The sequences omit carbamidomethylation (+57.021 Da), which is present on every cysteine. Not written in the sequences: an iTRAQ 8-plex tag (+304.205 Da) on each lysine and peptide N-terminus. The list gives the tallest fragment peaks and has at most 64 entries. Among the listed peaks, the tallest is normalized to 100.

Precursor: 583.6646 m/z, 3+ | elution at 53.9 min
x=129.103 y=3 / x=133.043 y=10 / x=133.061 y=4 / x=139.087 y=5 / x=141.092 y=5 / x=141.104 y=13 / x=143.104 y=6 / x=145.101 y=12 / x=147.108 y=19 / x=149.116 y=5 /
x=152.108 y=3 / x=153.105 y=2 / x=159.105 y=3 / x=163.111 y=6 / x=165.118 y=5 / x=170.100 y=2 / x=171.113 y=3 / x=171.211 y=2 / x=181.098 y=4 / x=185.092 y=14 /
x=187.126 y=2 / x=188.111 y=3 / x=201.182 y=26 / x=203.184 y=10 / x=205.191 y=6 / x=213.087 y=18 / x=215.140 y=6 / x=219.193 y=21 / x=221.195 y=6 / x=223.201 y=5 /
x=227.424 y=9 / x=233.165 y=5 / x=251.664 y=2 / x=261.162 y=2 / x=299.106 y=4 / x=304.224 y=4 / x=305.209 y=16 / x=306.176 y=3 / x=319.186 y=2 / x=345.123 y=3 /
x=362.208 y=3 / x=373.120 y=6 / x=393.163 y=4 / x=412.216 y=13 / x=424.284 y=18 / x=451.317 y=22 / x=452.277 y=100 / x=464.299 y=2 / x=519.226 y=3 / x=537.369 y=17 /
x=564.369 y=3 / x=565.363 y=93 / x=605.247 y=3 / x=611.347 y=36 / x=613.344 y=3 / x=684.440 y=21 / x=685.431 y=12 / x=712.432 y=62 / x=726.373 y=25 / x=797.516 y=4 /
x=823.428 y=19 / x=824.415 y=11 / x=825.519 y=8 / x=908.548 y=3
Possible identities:
1) FLFLTPDCK (confidence 99%)
Modified residues: only the fixed ones; Elemental formula: C68[13C]14H129N17[15N]2O20S; Calculated mass: 1747.9792 Da; Mass error: -4.2 ppm; Bond coverage: 8 of 8; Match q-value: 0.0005; Measured neutral mass: 1747.972 Da; Order taken from the database: none
Ion assignments:
mz,ion
451.317,y1
611.347,y2
306.176,y2^2+
726.373,y3
823.428,y4
412.216,y4^2+
452.277,b1
565.363,b2
712.432,b3
825.519,b4
908.548,b5-H2O
424.284,a1
537.369,a2
684.440,a3
797.516,a4
185.092,internal PD-CO
213.087,internal PD
215.140,internal LT
362.208,internal FLT
133.043,imm(C(cam))
305.209,tag ion

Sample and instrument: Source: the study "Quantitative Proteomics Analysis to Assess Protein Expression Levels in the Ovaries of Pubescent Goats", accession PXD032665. The material is from Capra hircus. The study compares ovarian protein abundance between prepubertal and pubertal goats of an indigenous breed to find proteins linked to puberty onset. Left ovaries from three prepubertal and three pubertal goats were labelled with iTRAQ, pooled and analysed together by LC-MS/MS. Sample details: strain: Anhui white goat; material: ovary; itraq mix: prepubertal and pubertal ovaries. The protein sample was treated with trypsin for digestion. The data come from Q Exactive HF.